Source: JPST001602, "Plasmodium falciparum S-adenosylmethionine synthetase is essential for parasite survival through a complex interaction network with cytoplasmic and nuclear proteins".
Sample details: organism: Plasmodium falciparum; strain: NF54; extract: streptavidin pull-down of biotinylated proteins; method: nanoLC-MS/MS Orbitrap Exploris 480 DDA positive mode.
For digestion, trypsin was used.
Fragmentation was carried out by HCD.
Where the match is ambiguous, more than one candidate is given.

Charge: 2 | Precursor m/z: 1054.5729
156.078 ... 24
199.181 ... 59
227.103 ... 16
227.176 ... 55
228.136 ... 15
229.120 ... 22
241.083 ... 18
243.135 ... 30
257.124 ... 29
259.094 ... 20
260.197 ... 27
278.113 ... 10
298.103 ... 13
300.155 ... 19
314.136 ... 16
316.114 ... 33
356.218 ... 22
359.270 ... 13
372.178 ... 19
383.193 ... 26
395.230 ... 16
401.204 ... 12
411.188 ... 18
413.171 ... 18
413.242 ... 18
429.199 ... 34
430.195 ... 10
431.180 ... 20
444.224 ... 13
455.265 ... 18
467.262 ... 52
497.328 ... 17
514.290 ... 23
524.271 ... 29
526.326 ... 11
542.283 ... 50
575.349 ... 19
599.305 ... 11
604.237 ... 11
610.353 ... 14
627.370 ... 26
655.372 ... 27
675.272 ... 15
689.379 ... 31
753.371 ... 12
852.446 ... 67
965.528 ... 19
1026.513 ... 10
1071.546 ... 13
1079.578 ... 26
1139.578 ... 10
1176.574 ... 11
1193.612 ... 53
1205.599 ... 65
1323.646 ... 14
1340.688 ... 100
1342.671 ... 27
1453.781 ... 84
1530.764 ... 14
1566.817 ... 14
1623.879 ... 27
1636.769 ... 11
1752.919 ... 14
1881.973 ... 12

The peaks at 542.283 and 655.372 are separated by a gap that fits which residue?
Here the gap is 113.089, a match for leucine or isoleucine (L/I) with its residue mass of 113.084.

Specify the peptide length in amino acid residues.
18 residues in total.

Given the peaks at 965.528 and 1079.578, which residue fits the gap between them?
For a gap of 114.050, the match is asparagine (N), with residue mass 114.043.

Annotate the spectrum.
- 199.181: a2+
- 227.176: b2+
- 228.136: int. NI
- 229.120: int. EV
- 241.083: int. EE-H2O
- 243.135: int. LE
- 259.094: int. EE
- 260.197: y2+
- 278.113: int. YN
- 298.103: int. EEG-H2O
- 300.155: int. EGI
- 316.114: int. EEG
- 356.218: b3+
- 359.270: y3+
- 372.178: int. LEE
- 413.242: int. EGIL
- 429.199: int. LEEG
- 430.195: int. NSEV
- 514.290: a5+
- 524.271: b5-H2O+
- 542.283: b5+
- 575.349: y5+
- 627.370: a6+
- 655.372: b6+
- 689.379: y6+
- 852.446: y7+
- 965.528: y8+
- 1079.578: y9+
- 1176.574: y10-NH3+
- 1193.612: y10+
- 1323.646: y11-NH3+
- 1340.688: y11+
- 1453.781: y12+
- 1623.879: y14+
- 1752.919: y15+
- 1881.973: y16+

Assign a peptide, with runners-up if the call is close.
ILEEGILFNNIYNSEVIK 99%

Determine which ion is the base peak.
The ion at m/z 1340.688 is y11+, corresponding to the last 11 residues (FNNIYNSEVIK), charge 1+.

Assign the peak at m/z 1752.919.
At m/z 1752.919 the ion is y15+, which denotes the last 15 residues (EGILFNNIYNSEVIK), charge 1+.

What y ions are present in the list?
y2, y3, y5, y6, y7, y8, y9, y10, y11, y12, y14, y15 and y16.